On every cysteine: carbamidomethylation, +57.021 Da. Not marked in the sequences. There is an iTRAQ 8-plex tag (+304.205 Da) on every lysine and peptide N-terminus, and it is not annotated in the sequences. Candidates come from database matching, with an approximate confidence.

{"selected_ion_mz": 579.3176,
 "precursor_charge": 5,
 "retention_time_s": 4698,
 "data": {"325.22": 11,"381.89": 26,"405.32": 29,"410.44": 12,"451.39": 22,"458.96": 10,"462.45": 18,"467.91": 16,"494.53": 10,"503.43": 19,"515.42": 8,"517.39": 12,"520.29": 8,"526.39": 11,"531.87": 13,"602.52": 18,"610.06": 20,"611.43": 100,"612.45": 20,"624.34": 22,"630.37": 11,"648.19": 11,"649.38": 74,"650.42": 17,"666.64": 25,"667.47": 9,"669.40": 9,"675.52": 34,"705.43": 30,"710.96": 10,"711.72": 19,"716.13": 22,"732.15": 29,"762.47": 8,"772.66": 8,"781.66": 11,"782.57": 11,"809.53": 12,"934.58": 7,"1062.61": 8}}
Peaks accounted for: y4(2+) 405.32, y1 451.39, y5(2+) 462.45, b2-NH3 or b7(2+) 503.43, b2 520.29, y6(2+) 526.39, y2 611.43, y2 iso1 612.45, b3 649.38, b3 iso1 650.42, b11(2+) 666.64, y9(2+) 675.52, b12(2+) 716.13, y10(2+) 732.15, b4 762.47, y11(2+) 781.66, y4 809.53, b6 934.58, b8 1062.61
Potential peptides:
1) TNELGDAGVGLVLQGLQNPTCK (near certain)
PTMs: only the fixed ones; Elemental formula: C110[13C]14H210N34[15N]2O40S; Calculated mass: 2891.5636 Da; Precursor error: -4.1 ppm; Matched intensity: 62%; Source protein: Ribonuclease inhibitor (Rnh1, P29315); Position in protein: 60-81; Precursor neutral mass: 2891.552 Da

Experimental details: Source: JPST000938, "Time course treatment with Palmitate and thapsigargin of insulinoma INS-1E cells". Source organism: Rattus rattus. Experimental condition: material: INS-1E insulinoma cells; strain: INS-1E. The protease here was trypsin. The instrument in this experiment was LTQ Orbitrap Velos; ions were fragmented by CID. MS2 resolution: low (0.5 m/z tolerance).